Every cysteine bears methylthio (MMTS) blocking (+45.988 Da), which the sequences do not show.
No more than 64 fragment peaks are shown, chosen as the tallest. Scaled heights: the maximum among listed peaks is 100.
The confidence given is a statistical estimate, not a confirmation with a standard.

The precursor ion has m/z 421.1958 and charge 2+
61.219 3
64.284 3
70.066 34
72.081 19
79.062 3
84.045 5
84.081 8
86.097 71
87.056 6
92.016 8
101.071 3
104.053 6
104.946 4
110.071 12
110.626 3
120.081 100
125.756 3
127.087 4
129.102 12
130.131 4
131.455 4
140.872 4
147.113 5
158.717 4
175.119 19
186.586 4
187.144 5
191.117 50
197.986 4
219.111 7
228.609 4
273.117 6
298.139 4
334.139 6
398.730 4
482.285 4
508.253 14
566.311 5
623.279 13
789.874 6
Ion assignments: 120.081 immonium F | 191.117 a2 | 175.119 y1 | 508.253 y4 | 623.279 y5 | 219.111 b2 | 273.117 y2-NH3 | 334.139 b3
Candidates, best first:
#1 AFDAFDR - 75%

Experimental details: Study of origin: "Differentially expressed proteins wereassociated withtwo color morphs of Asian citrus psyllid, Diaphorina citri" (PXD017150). Organism(s): Diaphorina citri. Protein digestion was performed with trypsin. Instrument of acquisition: Q Exactive.